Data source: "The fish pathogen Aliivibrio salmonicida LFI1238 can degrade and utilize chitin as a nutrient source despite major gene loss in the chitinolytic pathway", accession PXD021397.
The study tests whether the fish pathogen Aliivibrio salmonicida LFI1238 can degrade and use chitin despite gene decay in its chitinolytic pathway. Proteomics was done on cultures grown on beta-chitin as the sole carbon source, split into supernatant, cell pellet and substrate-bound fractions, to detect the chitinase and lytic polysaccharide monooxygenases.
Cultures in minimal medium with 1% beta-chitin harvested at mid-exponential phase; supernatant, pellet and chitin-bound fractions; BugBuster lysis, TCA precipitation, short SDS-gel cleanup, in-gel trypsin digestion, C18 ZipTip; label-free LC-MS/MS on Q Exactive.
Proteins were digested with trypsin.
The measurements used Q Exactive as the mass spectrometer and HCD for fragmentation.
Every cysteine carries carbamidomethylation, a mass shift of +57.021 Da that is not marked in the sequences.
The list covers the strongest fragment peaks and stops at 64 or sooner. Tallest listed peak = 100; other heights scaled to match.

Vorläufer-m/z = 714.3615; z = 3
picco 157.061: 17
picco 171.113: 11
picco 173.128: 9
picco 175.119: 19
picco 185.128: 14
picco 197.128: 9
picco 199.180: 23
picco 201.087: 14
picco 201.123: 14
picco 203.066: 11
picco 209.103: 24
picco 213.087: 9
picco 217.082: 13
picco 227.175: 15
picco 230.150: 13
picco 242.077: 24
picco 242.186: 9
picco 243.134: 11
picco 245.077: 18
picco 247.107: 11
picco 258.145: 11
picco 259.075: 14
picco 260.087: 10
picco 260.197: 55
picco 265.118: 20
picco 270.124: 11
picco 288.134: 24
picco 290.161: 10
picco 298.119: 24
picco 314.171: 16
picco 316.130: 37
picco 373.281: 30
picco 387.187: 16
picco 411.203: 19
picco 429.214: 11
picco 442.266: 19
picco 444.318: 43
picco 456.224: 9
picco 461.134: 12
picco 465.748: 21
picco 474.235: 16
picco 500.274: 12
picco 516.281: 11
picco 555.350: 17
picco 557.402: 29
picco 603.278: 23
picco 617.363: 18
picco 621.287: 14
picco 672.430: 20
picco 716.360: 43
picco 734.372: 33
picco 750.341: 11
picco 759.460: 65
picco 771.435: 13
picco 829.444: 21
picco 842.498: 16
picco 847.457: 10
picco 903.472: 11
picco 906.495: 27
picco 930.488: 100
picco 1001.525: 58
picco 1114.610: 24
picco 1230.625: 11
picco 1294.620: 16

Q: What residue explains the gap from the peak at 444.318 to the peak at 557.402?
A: That is a gap of 113.084, so it matches leucine or isoleucine (L/I) (residue mass 113.084).

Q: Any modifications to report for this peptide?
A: Yes: oxidation on M12.

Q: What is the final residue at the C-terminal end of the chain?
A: The residue is lysine (K).

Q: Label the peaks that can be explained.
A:
242.077 internal-GSD-H2O
242.186 y2-H2O
258.145 internal-IGS
260.087 internal-GSD
260.197 y2
265.118 a2
314.171 internal-AEL
373.281 y3
387.187 internal-SDIA
442.266 internal-KAEL
444.318 y4
474.235 b4-H2O
557.402 y5
603.278 b5-H2O
621.287 b5
672.430 y6
716.360 b6-H2O
734.372 b6
759.460 y7
829.444 b7-H2O
842.498 y8-CH4SO
847.457 b7
906.495 y8
1230.625 y12-CH4SO
1294.620 y12

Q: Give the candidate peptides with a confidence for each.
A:
* EYKAELIGSDEM[Oxidation]SDIALLK (confidence 0.99)

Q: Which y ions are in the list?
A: y2, y3, y4, y5, y6, y7, y8 and y12.